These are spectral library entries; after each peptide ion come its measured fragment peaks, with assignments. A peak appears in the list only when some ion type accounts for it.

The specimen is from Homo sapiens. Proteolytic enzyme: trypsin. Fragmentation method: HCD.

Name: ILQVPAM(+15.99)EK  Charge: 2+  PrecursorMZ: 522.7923
129.1021|46 [y1-H2O]
147.1129|28 [y1]
169.0973|30 [PA internal]
199.1805|502 [a2]
200.1393|147 [QV-CO internal]
227.1754|182 [b2]
228.1342|63 [QV internal]
242.1499|197 [LQ internal]
258.1449|17 [y2-H2O]
264.1449|20 [y5-CH4SO++]
276.1555|38 [y2]
296.1440|107 [y5++]
316.1325|123 [PAM(+15.99) internal]
341.2181|32 [LQV internal]
355.2338|217 [b3]
359.1922|63 [y3-CH4SO]
400.7020|59 [y7-H2O++]
423.1903|130 [y3]
430.2287|38 [y4-CH4SO]
445.1743|101 [PAM(+15.99)E internal]
494.2276|75 [y4]
527.2822|629 [y5-CH4SO]
573.2695|51 [y5-H2O]
591.2805|999 [y5]
626.3505|143 [y6-CH4SO]
690.3490|222 [y6]
754.4092|60 [y7-CH4SO]
800.3951|45 [y7-H2O]
801.3812|130 [y7-NH3]
818.4070|83 [y7]
867.4949|39 [y8-CH4SO]
931.4936|25 [y8]
ID confidence: secure, 99%